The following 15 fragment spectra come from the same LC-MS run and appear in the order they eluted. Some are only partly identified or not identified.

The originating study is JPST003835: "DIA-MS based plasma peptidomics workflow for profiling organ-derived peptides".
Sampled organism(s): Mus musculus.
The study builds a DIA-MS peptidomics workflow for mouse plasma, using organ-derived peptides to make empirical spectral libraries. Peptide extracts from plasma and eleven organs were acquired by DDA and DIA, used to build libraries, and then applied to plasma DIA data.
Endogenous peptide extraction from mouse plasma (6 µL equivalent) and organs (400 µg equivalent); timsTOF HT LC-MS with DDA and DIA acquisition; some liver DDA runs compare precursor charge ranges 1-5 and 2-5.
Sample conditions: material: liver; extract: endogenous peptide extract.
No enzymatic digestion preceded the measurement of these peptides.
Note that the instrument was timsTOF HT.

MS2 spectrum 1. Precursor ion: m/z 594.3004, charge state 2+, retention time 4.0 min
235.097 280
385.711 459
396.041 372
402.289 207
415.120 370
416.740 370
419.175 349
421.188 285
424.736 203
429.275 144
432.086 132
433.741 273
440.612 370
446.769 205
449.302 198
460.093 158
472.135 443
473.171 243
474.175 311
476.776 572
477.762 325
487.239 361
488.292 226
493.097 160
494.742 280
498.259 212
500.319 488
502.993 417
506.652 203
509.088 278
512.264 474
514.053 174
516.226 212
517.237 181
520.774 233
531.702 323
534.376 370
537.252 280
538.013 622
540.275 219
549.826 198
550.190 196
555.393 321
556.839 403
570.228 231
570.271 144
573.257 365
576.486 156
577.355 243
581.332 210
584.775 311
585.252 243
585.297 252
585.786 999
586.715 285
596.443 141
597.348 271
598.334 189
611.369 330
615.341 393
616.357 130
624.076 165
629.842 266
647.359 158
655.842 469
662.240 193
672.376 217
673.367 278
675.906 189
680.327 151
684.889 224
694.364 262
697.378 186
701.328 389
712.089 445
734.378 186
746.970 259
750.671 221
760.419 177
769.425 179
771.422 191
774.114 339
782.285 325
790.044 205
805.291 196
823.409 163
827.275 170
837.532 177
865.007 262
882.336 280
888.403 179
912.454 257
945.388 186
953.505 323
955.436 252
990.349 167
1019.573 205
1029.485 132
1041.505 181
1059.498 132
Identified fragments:
y2+ +SE: 235.097
y4+ +PS: 419.175
y5+ +P: 516.226
y6+ +G: 573.257
y10+: 1059.498
b5+: 615.341
b6+ +G: 672.376
b7+ +P: 769.425
b8++ +P: 433.741
b9+ +S: 953.505
b10++ +S: 520.774
y10-H2O+: 1041.505
b8-H2O++: 424.736
b10-NH3++: 512.264
p-H2O++: 585.297
p-NH3++: 585.786
Matches: {"KKTEQGPPSSE": "99%"}
PTMs: none
Mass error: +2.7 ppm
Organism: Mus musculus
Stretches of unproven order: K2-Q5

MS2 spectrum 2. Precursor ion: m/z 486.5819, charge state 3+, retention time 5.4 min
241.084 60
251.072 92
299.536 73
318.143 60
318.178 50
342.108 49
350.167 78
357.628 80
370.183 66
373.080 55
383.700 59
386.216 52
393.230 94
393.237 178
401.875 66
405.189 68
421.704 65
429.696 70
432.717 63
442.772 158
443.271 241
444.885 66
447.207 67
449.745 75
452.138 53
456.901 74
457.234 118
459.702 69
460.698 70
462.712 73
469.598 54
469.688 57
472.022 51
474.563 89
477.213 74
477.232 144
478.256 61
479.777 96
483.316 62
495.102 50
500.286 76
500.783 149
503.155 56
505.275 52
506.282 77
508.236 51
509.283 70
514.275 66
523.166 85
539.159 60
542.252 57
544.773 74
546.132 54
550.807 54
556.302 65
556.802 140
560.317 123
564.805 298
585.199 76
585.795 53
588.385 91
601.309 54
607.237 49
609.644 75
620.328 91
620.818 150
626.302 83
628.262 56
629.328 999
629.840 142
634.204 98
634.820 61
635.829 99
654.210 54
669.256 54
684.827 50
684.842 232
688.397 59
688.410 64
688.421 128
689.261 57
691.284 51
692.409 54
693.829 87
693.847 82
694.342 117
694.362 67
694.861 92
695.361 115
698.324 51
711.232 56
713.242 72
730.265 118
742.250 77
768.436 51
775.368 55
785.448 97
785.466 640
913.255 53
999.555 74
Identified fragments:
y4+: 560.317
y5+ +K: 688.410
y6+ +P: 785.466
y6++: 393.237
y7++ +V: 442.772
y8+ +D: 999.555
y8++: 500.286
y9++ +E: 564.805
y10++ +E: 629.328
y11++ +E: 693.847
y6-NH3+: 768.436
y10-H2O++: 620.328
y10-NH3++: 620.818
y11-H2O++: 684.842
Matches: {"AEEEDVPKQKER": "99%"}
PTMs: none
Mass error: +5.5 ppm
Organism: Mus musculus
Stretches of unproven order: Q9-R12

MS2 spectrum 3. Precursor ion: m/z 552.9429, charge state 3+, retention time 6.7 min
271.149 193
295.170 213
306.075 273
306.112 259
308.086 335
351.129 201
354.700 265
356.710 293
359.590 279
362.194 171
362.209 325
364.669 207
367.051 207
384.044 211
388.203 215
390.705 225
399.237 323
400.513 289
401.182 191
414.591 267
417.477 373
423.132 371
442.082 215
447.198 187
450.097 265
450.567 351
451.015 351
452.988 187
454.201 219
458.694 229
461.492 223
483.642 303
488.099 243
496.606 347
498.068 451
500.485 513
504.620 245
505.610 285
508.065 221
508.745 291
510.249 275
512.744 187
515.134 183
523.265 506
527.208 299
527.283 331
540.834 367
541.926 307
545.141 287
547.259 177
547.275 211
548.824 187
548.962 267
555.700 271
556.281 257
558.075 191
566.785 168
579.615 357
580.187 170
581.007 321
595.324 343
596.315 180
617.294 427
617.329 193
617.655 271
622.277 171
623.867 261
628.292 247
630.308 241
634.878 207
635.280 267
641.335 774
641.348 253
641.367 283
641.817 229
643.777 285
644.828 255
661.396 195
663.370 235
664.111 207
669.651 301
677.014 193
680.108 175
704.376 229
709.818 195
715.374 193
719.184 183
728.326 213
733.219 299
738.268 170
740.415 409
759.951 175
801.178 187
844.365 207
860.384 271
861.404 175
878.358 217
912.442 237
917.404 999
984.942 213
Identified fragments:
y5+: 617.294
y7+ +DQ: 860.384
y8+ +G: 917.404
y9++ +V: 508.745
b3+ +REI: 399.237
b5+ +QN: 641.335
b6+ +V: 740.415
b8+ +GD: 912.442
b10++ +QA: 556.281
y2-H2O+: 271.149
y3-NH3+: 401.182
y6-NH3+: 728.326
y6-NH3++: 364.669
b6-NH3++: 362.194
b7-NH3++: 390.705
b10-H2O++: 547.275
p-NH3+++: 547.259
Matches: {"REIQNVGDQAQENR": "99%"}
PTMs: none
Mass error: +5.6 ppm
Organism: Mus musculus
Stretches of unproven order: R1-I3, Q4-N5, Q11-R14

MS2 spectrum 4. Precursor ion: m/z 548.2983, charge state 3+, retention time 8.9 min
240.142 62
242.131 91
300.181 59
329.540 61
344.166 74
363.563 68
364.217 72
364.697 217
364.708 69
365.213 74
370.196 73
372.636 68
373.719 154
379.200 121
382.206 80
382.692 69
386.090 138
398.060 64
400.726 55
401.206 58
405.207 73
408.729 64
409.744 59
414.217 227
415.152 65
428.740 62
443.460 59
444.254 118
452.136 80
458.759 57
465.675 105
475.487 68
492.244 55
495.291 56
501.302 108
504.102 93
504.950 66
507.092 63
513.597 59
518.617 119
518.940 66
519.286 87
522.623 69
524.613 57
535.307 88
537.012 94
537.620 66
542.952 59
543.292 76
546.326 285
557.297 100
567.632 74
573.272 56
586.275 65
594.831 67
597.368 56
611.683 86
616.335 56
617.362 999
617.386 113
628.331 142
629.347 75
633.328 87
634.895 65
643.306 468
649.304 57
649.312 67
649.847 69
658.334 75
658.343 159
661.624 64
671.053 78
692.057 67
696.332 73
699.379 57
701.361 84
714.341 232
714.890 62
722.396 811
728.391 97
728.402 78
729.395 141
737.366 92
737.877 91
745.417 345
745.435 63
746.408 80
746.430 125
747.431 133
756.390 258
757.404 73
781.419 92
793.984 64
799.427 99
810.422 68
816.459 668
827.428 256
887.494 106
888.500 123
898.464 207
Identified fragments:
y5+: 546.326
y6+ +A: 617.362
y7+ +Q: 745.417
y8+ +A: 816.459
y8++: 408.729
y9+ +A: 887.494
y9++: 444.254
y13++: 658.343
y14++ +K: 722.396
b6+: 643.306
b7+ +L: 756.390
b8+ +A: 827.428
b8++: 414.217
b9+ +A: 898.464
y6-H2O++: 300.181
y7-NH3+: 728.391
y7-NH3++: 364.697
y8-NH3+: 799.427
b8-H2O++: 405.207
Matches: {"AQKEADLAAQAEAAKK": "99%"}
PTMs: none
Mass error: +2.7 ppm
Organism: Mus musculus
Stretches of unproven order: A1-Q2, E4-D6, E12-K16

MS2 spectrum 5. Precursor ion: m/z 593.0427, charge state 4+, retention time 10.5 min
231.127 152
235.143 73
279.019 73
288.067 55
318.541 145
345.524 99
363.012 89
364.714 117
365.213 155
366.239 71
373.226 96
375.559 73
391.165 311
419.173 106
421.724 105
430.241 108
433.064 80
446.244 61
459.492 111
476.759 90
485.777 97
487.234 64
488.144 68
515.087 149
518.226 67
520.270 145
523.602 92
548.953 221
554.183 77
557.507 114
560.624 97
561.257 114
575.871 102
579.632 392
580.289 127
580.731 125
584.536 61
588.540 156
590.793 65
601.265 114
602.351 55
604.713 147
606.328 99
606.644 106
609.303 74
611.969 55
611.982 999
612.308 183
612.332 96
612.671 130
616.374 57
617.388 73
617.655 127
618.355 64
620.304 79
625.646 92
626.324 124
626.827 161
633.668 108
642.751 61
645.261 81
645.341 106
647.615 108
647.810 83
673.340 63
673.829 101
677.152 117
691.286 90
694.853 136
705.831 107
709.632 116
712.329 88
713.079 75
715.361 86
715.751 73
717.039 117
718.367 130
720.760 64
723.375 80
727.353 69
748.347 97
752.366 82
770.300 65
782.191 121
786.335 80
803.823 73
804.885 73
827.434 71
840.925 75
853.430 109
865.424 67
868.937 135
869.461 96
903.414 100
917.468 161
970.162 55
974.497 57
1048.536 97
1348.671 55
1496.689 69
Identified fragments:
y6+: 616.374
y8++ +DQ: 430.241
y12++: 626.324
y13++ +H: 694.853
y15+++ +YK: 560.624
y16++ +G: 868.937
y16+++: 579.632
y17++ +P: 917.468
y17+++: 611.982
y19++ +YV: 1048.536
y20+++ +G: 718.367
y8-NH3++: 421.724
b5-H2O+: 518.226
p-H2O++++: 588.540
int PGYK: 446.244
y12++ isotope: 626.827
Matches: {"ESGYVPGYKHAGTYDQKVQGGK": "90%"}
PTMs: none
Mass error: -1.3 ppm
Organism: Mus musculus
Stretches of unproven order: E1-S2, Y4-V5, Y8-K9, A11-Y14, D15-Q16, K17-K22

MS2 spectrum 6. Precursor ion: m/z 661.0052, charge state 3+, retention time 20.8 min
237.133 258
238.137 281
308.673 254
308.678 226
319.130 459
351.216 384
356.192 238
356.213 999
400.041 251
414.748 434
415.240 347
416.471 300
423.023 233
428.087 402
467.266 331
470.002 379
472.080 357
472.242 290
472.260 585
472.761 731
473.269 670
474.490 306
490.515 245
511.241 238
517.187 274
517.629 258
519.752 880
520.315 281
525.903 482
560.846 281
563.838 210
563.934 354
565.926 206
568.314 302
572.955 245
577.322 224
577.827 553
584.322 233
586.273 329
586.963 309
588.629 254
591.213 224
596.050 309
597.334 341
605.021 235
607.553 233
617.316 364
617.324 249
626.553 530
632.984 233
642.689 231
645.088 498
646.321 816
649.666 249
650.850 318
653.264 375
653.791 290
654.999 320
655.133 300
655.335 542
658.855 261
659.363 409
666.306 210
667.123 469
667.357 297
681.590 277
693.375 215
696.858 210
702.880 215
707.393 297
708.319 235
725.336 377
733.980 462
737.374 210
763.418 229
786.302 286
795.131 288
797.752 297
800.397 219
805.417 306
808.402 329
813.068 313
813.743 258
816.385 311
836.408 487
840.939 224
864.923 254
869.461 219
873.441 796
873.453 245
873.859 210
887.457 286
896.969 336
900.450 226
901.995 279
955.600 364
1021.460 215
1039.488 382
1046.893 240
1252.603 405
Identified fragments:
y3+ +EGN: 319.130
y9++: 519.752
y11+ +VD: 1252.603
b2+ +HV: 237.133
b5++ +HNK: 308.673
b7++ +LV: 414.748
b8++ +D: 472.260
b10++ +PL: 577.322
b11++ +Y: 658.855
y9-NH3+: 1021.460
y9-NH3++: 511.241
b6-H2O++: 356.213
b10-H2O++: 568.314
b12-H2O++: 693.375
b15-H2O++: 887.457
p-H2O+++: 654.999
p-NH3+++: 655.335
b11++ isotope: 659.363
Matches: {"HVHNKLVDPLYSMKEGN": "98%"}
PTMs: none
Mass error: +2.5 ppm
Organism: Mus musculus
Stretches of unproven order: H1-V2, H3-K5, P9-L10, S12-K14, E15-N17

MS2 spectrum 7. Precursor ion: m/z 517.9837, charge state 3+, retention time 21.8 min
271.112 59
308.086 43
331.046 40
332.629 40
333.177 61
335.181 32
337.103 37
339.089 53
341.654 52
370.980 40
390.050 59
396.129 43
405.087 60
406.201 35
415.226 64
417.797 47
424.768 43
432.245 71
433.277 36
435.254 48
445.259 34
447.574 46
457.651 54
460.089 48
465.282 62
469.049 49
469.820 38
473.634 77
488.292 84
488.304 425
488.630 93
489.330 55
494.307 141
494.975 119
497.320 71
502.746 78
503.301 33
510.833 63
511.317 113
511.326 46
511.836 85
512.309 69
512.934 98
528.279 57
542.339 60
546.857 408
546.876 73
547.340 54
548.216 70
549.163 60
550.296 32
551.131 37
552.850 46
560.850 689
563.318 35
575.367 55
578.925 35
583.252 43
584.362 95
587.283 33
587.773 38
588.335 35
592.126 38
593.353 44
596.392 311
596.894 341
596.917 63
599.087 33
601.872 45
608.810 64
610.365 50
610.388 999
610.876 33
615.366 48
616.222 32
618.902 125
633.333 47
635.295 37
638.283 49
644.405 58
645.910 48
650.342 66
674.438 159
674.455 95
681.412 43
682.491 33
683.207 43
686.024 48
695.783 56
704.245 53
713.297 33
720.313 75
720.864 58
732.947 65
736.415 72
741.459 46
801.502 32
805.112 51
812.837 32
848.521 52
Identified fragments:
y3+ +KDA: 333.177
y4+ +V: 432.245
y6+ +GV: 588.335
b5+: 584.362
b6+ +P: 681.412
b8++ +AL: 433.277
b10++ +VG: 511.317
b11++ +V: 560.850
b12++ +V: 610.388
b13++ +K: 674.438
y12-NH3++: 610.876
b12-NH3++: 601.872
p-NH3+++: 512.309
Matches: {"GRTLRPALVGVVKDA": "99%"}
PTMs: none
Mass error: +2.3 ppm
Organism: Mus musculus
Stretches of unproven order: G1-R5, A7-L8, D14-A15

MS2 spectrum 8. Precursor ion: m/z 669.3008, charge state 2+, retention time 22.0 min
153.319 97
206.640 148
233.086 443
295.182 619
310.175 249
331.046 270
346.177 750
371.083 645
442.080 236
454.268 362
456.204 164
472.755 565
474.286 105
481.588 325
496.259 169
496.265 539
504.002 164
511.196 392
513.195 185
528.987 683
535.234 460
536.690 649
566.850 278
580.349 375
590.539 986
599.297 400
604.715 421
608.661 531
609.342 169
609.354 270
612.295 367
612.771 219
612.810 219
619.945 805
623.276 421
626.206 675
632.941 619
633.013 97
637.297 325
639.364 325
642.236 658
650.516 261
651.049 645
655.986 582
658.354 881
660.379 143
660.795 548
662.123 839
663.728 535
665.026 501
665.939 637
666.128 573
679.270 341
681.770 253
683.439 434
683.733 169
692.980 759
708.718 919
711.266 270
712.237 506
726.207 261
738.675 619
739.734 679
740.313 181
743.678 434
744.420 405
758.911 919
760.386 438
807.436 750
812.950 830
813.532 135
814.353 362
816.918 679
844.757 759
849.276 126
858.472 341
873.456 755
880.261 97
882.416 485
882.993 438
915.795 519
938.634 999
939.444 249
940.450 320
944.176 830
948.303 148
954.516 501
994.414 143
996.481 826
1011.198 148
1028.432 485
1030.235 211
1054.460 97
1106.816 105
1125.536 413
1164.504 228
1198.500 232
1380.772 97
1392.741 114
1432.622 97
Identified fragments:
y2+ +YK: 310.175
y3+ +W: 496.259
y4+ +I: 609.342
y7+ +NES: 939.444
y8+ +G: 996.481
y9+ +E: 1125.536
b5+: 513.195
b6+ +E: 642.236
b9+ +SIW: 1028.432
b7-H2O+: 711.266
b7-NH3+: 712.237
p-NH3++: 660.795
Matches: {"DPEGNESIWYK": "90%"}
PTMs: none
Mass error: -4.9 ppm
Organism: Mus musculus
Stretches of unproven order: D1-P2, Y10-K11

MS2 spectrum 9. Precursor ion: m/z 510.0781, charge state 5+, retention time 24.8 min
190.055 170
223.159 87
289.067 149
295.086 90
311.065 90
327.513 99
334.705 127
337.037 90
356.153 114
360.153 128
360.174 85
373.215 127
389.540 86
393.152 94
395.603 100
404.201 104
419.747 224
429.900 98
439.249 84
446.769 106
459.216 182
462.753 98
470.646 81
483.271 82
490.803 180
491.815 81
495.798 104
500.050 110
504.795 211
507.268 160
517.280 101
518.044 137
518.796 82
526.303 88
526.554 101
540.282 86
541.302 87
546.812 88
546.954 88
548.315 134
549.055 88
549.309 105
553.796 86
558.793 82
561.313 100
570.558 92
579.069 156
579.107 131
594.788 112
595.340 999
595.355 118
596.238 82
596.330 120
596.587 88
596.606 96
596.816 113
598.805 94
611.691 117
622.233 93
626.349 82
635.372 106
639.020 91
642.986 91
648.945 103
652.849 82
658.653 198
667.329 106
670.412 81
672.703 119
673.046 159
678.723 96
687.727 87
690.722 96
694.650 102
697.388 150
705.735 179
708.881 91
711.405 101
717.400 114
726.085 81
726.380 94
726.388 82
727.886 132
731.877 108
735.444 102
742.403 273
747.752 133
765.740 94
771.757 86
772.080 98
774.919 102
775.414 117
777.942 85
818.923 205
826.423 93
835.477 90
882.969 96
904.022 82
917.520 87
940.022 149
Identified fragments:
y6+: 735.444
y9++ +DNK: 546.812
y10++ +P: 595.340
y11++ +D: 652.849
y12++ +F: 726.388
y13++ +P: 774.919
y16+++ +LKS: 626.349
y19+++ +QVH: 747.752
b13++: 727.886
y13++ isotope: 775.414
Matches: {"YAAQVHLKSPFDPDNKRVKGIY": "90%"}
PTMs: none
Mass error: +3.9 ppm
Organism: Mus musculus
Stretches of unproven order: Y1-A3, Q4-H6, L7-S9, D14-K16, R17-Y22

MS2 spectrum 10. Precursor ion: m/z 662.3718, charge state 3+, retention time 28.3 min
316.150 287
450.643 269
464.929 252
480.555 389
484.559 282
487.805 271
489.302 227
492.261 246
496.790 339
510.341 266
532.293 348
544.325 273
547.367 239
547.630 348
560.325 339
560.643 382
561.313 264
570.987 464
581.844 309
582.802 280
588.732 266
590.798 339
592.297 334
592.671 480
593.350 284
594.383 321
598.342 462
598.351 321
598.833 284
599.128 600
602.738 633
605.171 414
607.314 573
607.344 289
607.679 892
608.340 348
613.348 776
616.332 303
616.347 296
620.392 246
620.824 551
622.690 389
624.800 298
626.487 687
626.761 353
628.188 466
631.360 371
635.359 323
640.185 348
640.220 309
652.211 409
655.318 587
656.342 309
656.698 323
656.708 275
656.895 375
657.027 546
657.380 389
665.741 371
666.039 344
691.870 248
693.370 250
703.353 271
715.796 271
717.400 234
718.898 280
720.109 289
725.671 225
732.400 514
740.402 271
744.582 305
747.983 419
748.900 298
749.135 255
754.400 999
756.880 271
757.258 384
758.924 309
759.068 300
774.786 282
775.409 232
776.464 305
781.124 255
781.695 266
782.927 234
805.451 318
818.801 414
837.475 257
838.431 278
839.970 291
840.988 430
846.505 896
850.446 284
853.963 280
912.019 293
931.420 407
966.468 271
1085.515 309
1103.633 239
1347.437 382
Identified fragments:
y4+: 489.302
y8+: 846.505
y9++ +K: 487.805
y10+ +E: 1103.633
y11++ +Q: 616.347
y15+++: 561.313
b4+: 492.261
b5+ +Y: 655.318
b6+ +V: 754.400
b10++: 620.824
b11++ +A: 656.342
b13++ +GK: 748.900
b15++ +PI: 853.963
y11-H2O++: 607.344
y12-H2O++: 656.895
y12-NH3++: 657.380
p-NH3+++: 656.698
p-NH3+++ isotope: 657.027
Matches: {"RFTSYVQEKTAGKPILF": "99%"}
PTMs: none
Mass error: +7.7 ppm
Organism: Mus musculus
Stretches of unproven order: R1-F2, T3-S4, G12-K13, P14-I15, L16-F17

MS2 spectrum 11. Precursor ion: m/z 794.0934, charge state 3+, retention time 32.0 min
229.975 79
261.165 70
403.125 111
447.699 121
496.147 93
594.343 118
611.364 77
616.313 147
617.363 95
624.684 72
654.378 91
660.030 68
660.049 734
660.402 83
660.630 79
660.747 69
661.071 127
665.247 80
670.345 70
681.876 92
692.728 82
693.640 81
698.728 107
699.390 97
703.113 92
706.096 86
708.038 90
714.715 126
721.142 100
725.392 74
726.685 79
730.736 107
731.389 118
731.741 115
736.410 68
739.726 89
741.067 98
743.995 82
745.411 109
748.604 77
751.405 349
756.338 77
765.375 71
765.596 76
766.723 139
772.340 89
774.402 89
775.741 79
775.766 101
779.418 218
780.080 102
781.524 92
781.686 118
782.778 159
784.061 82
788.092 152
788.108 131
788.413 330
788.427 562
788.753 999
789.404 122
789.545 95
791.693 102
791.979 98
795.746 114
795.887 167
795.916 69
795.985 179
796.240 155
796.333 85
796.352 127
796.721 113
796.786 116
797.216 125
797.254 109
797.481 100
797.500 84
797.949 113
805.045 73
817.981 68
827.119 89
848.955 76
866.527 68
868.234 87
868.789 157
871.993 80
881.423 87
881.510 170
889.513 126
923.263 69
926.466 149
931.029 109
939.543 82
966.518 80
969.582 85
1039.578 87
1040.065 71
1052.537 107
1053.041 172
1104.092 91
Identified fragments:
y14++: 889.513
y16+++ +TV: 660.049
y18++ +ND: 1104.092
y18+++: 736.410
b3+ +(ac)-MND: 403.125
b15++: 926.466
b17-NH3++: 1052.537
p-H2O+++: 788.092
p-NH3+++: 788.413
b17-NH3++ isotope: 1053.041
Matches: {"(ac)-MNDTVTIRTRKFMTNRLLQ": "40%", "(ac)-MNDTVTLRTRKFMTNRLLQ": "20%"}
The I/L forms fit the peaks equally well.

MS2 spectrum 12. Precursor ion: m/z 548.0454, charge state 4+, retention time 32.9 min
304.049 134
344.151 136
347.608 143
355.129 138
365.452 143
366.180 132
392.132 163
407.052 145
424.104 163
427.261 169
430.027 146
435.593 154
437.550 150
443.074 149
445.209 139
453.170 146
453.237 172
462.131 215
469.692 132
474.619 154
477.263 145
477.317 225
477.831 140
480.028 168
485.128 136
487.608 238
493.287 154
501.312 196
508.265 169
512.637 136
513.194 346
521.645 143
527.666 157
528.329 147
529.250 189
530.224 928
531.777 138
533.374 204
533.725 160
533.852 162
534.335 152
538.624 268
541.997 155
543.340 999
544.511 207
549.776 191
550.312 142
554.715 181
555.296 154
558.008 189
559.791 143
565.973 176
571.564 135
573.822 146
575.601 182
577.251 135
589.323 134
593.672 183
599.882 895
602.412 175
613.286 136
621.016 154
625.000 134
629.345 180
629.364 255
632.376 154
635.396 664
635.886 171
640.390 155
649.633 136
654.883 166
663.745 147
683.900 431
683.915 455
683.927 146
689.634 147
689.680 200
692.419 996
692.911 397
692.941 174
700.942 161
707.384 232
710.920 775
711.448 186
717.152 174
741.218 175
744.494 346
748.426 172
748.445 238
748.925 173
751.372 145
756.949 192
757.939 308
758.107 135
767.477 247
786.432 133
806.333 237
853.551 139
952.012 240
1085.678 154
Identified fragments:
y6+: 744.494
y9+ +NQV: 1085.678
y9++: 543.340
y10++ +L: 599.882
y11++ +A: 635.396
y12++ +N: 692.419
y13++ +E: 756.949
y16++ +QDF: 952.012
b5+: 530.224
b7+ +FE: 806.333
y8-H2O++: 477.317
y9-H2O++: 534.335
y12-NH3++: 683.900
y13-NH3++: 748.426
b5-NH3+: 513.194
y13-NH3++ isotope: 748.925
Matches: {"ASQQDFENALNQVKLLKKD": "90%"}
PTMs: none
Mass error: +1.7 ppm
Organism: Mus musculus
Stretches of unproven order: A1-Q3, Q4-D5, N11-V13, K14-D19

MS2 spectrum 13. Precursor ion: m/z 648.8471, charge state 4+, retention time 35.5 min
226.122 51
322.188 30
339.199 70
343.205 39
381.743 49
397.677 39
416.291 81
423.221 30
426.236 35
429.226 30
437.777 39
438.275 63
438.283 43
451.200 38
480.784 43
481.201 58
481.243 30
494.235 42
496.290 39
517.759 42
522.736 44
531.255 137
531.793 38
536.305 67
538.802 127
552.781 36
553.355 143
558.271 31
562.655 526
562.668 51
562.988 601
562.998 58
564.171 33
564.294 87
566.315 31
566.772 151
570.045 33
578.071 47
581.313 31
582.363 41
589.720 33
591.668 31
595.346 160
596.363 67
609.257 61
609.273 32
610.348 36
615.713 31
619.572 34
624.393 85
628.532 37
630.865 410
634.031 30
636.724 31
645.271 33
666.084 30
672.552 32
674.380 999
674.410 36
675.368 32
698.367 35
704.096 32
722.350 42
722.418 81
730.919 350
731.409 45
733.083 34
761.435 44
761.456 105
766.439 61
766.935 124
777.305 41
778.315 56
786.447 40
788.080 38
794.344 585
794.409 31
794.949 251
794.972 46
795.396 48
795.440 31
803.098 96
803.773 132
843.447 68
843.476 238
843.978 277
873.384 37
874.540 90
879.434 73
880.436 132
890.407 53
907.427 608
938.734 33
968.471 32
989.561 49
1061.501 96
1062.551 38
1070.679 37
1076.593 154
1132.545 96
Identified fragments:
y12++: 674.380
y13++ +L: 730.919
y14++ +A: 766.439
y16++ +GP: 843.476
y16+++: 562.655
b7+: 794.344
b7++: 397.677
b8+ +L: 907.427
b10+ +GP: 1061.501
b10++: 531.255
b11+ +A: 1132.545
b11++: 566.772
y13-NH3++: 722.418
b7-NH3+: 777.305
b8-NH3+: 890.407
b10-NH3++: 522.736
a8+: 879.434
int GPA: 226.122
y16+++ isotope: 562.988
y16++ isotope: 843.978
Matches: {"MSAMNMKLGPALKICARINSLKDS": "80%", "MSAMNMKLPGALKICARINSLKDS": "10%", "NAAGHLDDLPGALSALSDLHAHKLR": "5%"}

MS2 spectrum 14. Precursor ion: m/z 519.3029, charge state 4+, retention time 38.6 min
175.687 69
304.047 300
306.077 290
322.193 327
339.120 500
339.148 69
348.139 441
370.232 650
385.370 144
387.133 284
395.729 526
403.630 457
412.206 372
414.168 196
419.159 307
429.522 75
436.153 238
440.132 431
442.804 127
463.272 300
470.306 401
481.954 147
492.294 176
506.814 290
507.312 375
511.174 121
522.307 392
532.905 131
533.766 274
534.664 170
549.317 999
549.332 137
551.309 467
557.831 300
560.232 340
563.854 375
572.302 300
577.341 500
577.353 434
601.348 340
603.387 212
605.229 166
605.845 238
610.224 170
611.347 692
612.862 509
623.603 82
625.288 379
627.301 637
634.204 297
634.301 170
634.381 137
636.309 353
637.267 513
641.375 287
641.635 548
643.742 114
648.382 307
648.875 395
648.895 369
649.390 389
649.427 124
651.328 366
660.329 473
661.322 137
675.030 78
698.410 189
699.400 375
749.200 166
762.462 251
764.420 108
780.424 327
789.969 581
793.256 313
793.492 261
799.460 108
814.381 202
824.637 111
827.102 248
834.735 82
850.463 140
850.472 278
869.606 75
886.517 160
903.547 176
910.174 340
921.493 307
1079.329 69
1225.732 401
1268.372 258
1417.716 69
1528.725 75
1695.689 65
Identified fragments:
y2+ +FR: 322.193
y4+ +GL: 492.294
y5+ +G: 549.317
y6+ +V: 648.382
y8+ +AM: 850.463
y9+ +A: 921.493
b7++: 395.729
b8+ +I: 903.547
b10++ +HL: 577.341
b11++ +A: 612.862
b8-NH3+: 886.517
Matches: {"KVQPTHVIHLAAMVGGLFR": "90%"}
PTMs: none
Mass error: +7.5 ppm
Organism: Mus musculus
Stretches of unproven order: K1-V7, H9-L10, A12-M13, G16-L17, F18-R19

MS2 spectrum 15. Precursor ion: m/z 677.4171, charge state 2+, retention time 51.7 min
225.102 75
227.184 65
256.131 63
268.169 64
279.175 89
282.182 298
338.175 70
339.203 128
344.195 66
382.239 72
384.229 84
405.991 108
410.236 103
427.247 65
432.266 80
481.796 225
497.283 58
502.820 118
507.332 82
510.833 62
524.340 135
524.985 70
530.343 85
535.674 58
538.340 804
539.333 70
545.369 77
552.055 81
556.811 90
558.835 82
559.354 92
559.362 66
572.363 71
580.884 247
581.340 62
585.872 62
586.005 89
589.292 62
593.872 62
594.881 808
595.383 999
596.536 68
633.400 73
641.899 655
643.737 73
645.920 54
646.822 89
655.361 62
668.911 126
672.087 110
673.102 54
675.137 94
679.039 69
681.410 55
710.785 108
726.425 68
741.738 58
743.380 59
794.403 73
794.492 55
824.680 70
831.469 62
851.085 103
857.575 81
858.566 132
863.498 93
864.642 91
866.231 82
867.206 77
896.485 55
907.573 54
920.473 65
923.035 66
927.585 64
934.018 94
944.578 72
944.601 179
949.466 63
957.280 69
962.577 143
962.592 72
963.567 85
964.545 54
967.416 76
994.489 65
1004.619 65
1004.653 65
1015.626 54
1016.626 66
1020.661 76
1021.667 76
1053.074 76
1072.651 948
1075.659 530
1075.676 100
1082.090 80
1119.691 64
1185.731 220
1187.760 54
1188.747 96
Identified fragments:
y2+ +LF: 279.175
y7+: 857.575
y8+ +S: 944.601
y9+ +A: 1015.626
y10+ +G: 1072.651
y11+ +L: 1185.731
y12++ +P: 641.899
b3+ +APL: 282.182
b4+ +G: 339.203
b5+ +A: 410.236
b9+: 863.498
b9++: 432.266
b10+ +V: 962.577
b10++: 481.796
b11+ +L: 1075.659
b11++: 538.340
b12+ +L: 1188.747
b12++: 594.881
y8-NH3+: 927.585
b10-H2O+: 944.578
b12-H2O++: 585.872
p-NH3++: 668.911
int ASP: 256.131
b12++ isotope: 595.383
y9+ isotope: 1016.626
Matches: {"APLGASPRLVLLF": "99%"}
PTMs: none
Mass error: +1.2 ppm
Organism: Mus musculus
Stretches of unproven order: P7-L9